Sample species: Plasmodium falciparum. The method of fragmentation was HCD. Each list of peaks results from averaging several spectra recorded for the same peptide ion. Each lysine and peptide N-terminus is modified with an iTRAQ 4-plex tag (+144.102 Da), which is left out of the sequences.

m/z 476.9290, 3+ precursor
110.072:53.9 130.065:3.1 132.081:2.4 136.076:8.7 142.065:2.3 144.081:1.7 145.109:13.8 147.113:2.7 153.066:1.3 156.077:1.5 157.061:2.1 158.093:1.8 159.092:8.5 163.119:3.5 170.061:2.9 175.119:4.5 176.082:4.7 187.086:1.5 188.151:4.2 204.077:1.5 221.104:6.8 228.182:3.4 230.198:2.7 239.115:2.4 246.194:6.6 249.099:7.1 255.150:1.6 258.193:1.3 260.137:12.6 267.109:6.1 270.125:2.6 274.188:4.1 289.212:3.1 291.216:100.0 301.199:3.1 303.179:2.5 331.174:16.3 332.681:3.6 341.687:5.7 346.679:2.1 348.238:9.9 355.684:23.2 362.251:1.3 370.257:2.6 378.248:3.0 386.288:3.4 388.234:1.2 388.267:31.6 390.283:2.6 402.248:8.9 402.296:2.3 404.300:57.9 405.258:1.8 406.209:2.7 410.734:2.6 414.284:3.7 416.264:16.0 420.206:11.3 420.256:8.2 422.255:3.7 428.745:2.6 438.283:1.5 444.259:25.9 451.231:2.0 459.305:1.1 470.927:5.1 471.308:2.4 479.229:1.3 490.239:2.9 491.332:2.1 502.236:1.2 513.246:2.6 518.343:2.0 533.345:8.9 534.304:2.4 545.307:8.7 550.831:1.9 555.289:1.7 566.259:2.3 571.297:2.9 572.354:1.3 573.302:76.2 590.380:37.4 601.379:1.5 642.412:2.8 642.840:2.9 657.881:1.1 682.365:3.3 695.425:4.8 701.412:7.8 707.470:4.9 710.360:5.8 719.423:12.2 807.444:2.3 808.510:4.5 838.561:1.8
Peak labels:
291.216: y1
404.300: y2
590.380: y3
719.423: y4
428.745: y5^2
260.137: b1
331.174: b2
444.259: b3
573.302: b4
710.360: b5
355.684: b5^2
420.206: b6^2
513.246: b7^2
274.188: y1-17
386.288: y2-18
701.412: y4-18
555.289: b4-18
346.679: b5-18^2
303.179: a2
416.264: a3
545.307: a4
682.365: a5
470.927: precursor-18^3
239.115: int EH-28
249.099: int EH-18
267.109: int EH
451.231: int ALEH
110.072: imm(H)
159.092: imm(W)
145.109: tag ion
Likeliest peptide: DALEHEWIK, probability 0.99
Calculated monoisotopic mass: 1427.7652 Da
Explained intensity: 69%
Bonds covered: 8 of 8
From protein: Calcium-dependent protein kinase 4 (CDPK4, Q8IBS5)
Location: 321-329